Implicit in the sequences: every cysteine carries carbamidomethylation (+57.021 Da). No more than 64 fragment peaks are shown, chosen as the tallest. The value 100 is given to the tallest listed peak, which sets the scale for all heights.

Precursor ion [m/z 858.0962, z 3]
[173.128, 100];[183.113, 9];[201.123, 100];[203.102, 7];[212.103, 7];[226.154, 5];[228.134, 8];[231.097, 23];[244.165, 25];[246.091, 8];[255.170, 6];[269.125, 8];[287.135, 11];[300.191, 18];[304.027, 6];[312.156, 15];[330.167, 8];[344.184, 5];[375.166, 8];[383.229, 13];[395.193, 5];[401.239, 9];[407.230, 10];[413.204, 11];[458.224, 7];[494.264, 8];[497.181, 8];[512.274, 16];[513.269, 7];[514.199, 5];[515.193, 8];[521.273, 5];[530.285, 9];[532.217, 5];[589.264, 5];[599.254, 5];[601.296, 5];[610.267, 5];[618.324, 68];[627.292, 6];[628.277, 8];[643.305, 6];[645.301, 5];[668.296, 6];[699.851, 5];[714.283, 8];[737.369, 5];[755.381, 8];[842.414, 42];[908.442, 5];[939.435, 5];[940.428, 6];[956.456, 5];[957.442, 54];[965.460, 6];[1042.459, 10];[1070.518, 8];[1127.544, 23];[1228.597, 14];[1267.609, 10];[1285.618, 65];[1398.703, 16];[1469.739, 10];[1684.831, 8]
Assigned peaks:
244.17: y2
407.23: y3
521.27: y4
618.32: y5
755.38: y6
842.41: y7
957.44: y8
1070.52: y9
1127.54: y10
1228.60: y11
1285.62: y12
643.31: y12^2
1398.70: y13
699.85: y13^2
1469.74: y14
1684.83: y17
908.44: y18^2
965.46: y19^2
201.12: b2
300.19: b3
401.24: b4
530.29: b5
226.15: y2-H2O
601.30: y5-NH3
939.44: y8-H2O
1267.61: y12-H2O
956.46: y19-H2O^2
183.11: b2-H2O
383.23: b4-H2O
512.27: b5-H2O
173.13: a2
203.10: internal TE-CO
212.10: internal PN
228.13: internal IN
231.10: internal TE
246.09: internal NM
287.14: internal GGTA
312.16: internal VTE-H2O
330.17: internal VTE
344.18: internal TEI
375.17: internal PNY
458.22: internal TEIN
Ranking:
- SLVTEINMGGTAIGTGIN(+0.98)SHPNYPK, near certain
Mods: deamidation on N18
Chemical formula: C111H178N30O38S
Calculated monoisotopic mass: 2571.2639 Da
Precursor error: +1.1 ppm
Backbone bonds with an ion: 20 of 24
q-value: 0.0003
From protein: Aspartate ammonia-lyase (aspA, A0AAI8QH55)
Protein positions: 220-244
Taxon: Helicobacter cinaedi
Neutral mass: 2571.267 Da
Residues the ladder does not order: S1-L2, G9-T11, P24-K25

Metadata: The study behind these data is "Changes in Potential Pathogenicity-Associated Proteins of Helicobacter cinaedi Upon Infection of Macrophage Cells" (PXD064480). Biological source: Helicobacter cinaedi CCUG 18818 = ATCC BAA-847. The sample: strain: ATCC BAA-847. The proteins underwent trypsin digestion. These spectra were measured on Q Exactive HF.